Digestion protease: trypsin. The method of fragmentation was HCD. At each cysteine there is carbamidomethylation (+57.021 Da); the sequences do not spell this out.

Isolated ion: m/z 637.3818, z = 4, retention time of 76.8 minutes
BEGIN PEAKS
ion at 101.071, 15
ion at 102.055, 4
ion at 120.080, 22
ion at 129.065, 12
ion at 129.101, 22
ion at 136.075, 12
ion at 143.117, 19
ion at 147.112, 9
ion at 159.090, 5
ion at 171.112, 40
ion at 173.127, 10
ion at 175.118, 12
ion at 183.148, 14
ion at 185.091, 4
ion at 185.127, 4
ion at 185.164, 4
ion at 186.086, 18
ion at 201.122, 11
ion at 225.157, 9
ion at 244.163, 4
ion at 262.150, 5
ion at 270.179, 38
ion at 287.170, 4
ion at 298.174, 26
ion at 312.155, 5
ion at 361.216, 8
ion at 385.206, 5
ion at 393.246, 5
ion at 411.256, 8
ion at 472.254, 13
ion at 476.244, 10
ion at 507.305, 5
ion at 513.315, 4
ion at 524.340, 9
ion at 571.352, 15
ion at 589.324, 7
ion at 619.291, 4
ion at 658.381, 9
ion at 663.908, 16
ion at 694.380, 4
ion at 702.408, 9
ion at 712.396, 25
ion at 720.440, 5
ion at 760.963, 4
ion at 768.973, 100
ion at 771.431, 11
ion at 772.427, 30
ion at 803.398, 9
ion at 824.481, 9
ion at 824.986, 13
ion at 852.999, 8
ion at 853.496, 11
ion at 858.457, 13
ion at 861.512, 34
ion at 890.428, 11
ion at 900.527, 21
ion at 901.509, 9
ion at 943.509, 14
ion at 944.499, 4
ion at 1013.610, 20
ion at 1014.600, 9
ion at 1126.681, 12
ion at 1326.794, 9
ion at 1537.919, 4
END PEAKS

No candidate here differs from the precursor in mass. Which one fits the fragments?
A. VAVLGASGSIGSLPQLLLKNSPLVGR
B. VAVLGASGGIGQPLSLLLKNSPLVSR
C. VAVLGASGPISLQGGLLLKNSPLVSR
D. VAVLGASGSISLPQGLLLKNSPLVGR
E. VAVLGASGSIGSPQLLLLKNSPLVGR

Answer: B
Matched ions (b and y): 3 for A, 18 for B, 12 for C, 3 for D and 3 for E.

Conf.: very strong
Interpreted peaks: 101.071 [Q immonium], 129.065 [internal GA], 143.117 [a2], 171.112 [b2], 173.127 [internal LS-CO], 175.118 [y1], 185.091 [internal SP], 186.086 [internal GQ], 201.122 [internal LS], 262.150 [y2], 270.179 [b3], 298.174 [internal PLS], 361.216 [y3], 411.256 [internal PLSL], 507.305 [y9++], 524.340 [internal PLSLL], 571.352 [y5], 658.381 [y6], 663.908 [y12++], 694.380 [b9-H2O], 712.396 [b9], 720.440 [y13++], 768.973 [y14++], 772.427 [y7], 824.481 [y15-NH3++], 824.986 [y15-NH3++ isotope], 852.999 [y16-NH3++], 853.496 [y16-NH3++ isotope], 861.512 [y16++], 900.527 [y8], 1013.610 [y9], 1126.681 [y10], 1326.794 [y12]